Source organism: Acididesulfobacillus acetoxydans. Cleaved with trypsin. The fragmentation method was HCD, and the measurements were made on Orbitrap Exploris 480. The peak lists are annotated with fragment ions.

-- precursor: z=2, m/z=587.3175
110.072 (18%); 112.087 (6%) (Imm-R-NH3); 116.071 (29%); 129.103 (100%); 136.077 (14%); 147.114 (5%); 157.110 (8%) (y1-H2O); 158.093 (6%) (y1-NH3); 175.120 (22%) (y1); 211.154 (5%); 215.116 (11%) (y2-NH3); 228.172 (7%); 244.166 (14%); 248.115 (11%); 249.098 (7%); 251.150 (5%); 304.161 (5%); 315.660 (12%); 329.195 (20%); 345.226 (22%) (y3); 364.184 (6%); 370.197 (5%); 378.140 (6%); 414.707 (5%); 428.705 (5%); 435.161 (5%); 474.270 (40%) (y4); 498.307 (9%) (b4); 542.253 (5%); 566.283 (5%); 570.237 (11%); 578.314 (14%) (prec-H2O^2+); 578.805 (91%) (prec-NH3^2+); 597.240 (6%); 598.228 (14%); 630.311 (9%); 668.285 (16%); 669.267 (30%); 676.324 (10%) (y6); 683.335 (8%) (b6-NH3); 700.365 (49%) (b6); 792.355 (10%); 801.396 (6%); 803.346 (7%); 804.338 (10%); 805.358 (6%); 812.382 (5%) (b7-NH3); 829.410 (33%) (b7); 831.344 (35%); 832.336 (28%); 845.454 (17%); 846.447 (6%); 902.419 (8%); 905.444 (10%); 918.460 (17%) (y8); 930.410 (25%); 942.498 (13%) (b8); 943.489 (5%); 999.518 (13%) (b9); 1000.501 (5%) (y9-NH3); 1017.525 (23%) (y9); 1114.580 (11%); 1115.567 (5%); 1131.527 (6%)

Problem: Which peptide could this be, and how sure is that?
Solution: RVLESDELGR (confidence 99%)

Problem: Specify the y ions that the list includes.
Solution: y1, y3, y4, y6, y8 and y9.

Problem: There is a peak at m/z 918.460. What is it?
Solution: m/z 918.460 represents y8, namely the last 8 residues (LESDELGR), charge 1+.

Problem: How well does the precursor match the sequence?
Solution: Error +4.7 ppm vs. calculated m/z 587.3148.